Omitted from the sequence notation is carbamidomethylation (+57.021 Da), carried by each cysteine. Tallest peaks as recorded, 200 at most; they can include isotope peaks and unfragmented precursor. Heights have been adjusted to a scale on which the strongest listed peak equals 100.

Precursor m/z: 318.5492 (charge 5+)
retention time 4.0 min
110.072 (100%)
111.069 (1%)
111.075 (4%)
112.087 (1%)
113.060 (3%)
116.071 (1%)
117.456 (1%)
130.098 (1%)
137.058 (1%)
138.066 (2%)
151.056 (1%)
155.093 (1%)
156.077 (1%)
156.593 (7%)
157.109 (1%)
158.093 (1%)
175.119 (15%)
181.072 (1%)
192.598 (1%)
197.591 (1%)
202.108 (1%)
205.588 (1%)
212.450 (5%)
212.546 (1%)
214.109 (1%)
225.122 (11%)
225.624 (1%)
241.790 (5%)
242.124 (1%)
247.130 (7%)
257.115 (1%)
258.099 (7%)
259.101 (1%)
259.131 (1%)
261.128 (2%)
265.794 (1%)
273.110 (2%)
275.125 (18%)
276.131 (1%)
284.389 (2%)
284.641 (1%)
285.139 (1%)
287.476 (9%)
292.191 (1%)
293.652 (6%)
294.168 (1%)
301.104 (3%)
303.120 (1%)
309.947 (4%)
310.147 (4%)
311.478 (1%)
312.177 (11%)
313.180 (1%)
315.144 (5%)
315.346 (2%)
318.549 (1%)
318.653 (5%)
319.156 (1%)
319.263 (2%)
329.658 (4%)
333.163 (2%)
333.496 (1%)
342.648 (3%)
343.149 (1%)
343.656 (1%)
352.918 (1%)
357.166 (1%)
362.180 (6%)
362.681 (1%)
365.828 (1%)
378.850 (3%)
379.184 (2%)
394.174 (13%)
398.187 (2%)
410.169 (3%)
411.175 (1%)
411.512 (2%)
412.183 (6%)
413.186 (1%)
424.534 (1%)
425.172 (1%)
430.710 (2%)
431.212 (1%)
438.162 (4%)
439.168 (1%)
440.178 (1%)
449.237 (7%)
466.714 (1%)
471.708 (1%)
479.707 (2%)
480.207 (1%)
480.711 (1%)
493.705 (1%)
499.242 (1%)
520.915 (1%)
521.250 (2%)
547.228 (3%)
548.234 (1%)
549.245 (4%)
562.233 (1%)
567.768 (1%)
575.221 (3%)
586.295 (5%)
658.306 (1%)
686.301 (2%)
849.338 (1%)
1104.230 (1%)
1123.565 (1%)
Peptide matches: {"[+43.0058]-HHHHHHHHHHR": 0.99}
PTMs: carbamylation on the N-terminus; Molecular formula: C67H85N35O13; Calculated monoisotopic mass: 1587.7066 Da; Mass error: +1.9 ppm; Matched intensity: 67%; Bond coverage: 10 of 10; Stretches of unproven order: none
Fragment matches: 110.072 (imm. H), 111.075 (imm. H+i), 112.087 (imm. R-NH3), 156.593 (y2^2), 157.109 (y1-H2O), 158.093 (y1-NH3), 175.119 (y1), 181.072 (b1), 225.122 (y3^2), 225.624 (y3^2+i), 241.790 (y5^3), 242.124 (y5^3+i), 247.130 (internal-HH-CO), 275.125 (internal-HH), 276.131 (internal-HH+i), 287.476 (y6^3), 293.652 (y4^2), 294.168 (y2-H2O), 312.177 (y2), 313.180 (y2+i), 315.144 (precursor-NH3^5), 315.346 (precursor-NH3^5+i), 318.549 (precursor^5), 333.163 (y7^3), 333.496 (y7^3+i), 362.180 (y5^2), 362.681 (y5^2+i), 378.850 (y8^3), 379.184 (y8^3+i), 412.183 (internal-HHH), 413.186 (internal-HHH+i), 424.534 (y9^3), 430.710 (y6^2), 431.212 (y6^2+i), 449.237 (y3), 499.242 (y7^2), 549.245 (internal-HHHH), 567.768 (y8^2), 586.295 (y4)

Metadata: Sampled organism(s): Homo sapiens. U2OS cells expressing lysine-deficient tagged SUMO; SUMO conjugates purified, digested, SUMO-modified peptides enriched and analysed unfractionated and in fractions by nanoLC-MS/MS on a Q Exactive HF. Recorded for this sample: strain: U2OS; material: cells; method: Q Exactive HF; fraction: F5. The fragments were produced by HCD.